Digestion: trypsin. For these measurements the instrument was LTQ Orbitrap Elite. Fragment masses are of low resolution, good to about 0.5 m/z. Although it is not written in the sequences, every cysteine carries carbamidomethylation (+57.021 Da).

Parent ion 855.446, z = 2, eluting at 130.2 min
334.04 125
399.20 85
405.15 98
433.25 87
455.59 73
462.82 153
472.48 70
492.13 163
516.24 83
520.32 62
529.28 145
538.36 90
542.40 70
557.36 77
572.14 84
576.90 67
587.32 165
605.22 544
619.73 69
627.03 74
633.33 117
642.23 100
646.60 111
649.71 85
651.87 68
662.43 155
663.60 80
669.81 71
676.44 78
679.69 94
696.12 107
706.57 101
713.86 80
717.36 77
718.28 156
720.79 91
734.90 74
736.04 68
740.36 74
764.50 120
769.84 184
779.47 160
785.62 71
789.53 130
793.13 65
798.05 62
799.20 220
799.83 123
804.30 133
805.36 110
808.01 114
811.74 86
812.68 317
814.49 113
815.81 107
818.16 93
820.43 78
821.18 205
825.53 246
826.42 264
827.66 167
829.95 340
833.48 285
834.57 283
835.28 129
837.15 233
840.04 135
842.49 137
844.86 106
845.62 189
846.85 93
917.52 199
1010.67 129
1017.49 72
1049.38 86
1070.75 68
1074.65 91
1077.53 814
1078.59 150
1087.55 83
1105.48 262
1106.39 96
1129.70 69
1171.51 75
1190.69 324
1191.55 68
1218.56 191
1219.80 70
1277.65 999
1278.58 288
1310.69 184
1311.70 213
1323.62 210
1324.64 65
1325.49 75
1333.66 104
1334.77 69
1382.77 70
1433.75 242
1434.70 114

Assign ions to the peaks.
| m/z | ion |
|---|---|
| 492.13 | y4 |
| 605.22 | y5 |
| 718.28 | y6 |
| 789.53 | y7 |
| 917.52 | y8 |
| 1077.53 | y9 |
| 1190.69 | y10 |
| 1277.65 | y11 |
| 1433.75 | y13 |
| 717.36 | y13^2+ |
| 334.04 | b3 |
| 433.25 | b4 |
| 520.32 | b5 |
| 633.33 | b6 |
| 1105.48 | b10 |
| 1333.66 | b12 |
| 587.32 | y5-18 |
| 1087.55 | b10-18 |
| 1078.59 | y9 iso1 |
| 1106.39 | b10 iso1 |
| 1191.55 | y10 iso1 |
| 1278.58 | y11 iso1 |
| 1334.77 | b12 iso1 |
| 1434.70 | y13 iso1 |

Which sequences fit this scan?
* LYGVSLCQAILDETK, probability 0.99